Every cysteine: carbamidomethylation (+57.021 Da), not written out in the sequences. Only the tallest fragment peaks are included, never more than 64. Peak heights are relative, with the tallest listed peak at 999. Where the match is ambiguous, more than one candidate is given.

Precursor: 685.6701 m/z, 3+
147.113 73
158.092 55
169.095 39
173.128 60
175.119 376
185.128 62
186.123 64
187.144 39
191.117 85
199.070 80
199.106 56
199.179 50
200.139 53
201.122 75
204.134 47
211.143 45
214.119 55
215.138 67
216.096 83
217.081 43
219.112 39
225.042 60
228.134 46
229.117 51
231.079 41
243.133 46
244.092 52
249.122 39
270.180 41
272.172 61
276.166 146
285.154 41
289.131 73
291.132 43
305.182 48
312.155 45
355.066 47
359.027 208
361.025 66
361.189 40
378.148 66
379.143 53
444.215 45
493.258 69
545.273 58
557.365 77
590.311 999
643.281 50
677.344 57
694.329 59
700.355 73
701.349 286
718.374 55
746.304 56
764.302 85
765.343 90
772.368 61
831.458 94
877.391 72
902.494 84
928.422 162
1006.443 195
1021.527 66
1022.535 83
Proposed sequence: VTTM[Oxidation]DAELEFAIQPSTTGK [almost certain, 99%]
Modifications: oxidation on M4 | Chemical formula: C88H143N21O33S | Calculated monoisotopic mass: 2053.9878 Da | Mass error: +0.3 ppm | Cleavages seen: 12 of 18 | Protein match: RDX (MEDL_36806, A0A8S3T3C9) | Protein positions: 9-27 | Neutral mass: 2053.988 Da
Annotation: 147.113 is y1; 173.128 is a2; 185.128 is AI internal; 186.123 is y2-H2O; 191.117 is FA-CO internal; 201.122 is b2; 204.134 is y2; 215.138 is EL-CO internal; 219.112 is FA internal; 243.133 is EL internal; 305.182 is y3; 493.258 is y5; 590.311 is y6; 700.355 is y7-H2O; 701.349 is y7-NH3; 718.374 is y7; 746.304 is b7-H2O; 764.302 is b7; 831.458 is y8; 877.391 is b8; 902.494 is y9; 1006.443 is b9

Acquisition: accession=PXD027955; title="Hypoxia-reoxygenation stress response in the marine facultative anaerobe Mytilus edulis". Species sampled: Mytilus edulis. Experimental condition: material: digestive gland mitochondria; extract: phosphoprotein enrichment; treatment: normoxic control. The protease used was trypsin. Mass spectrometer used: Q Exactive.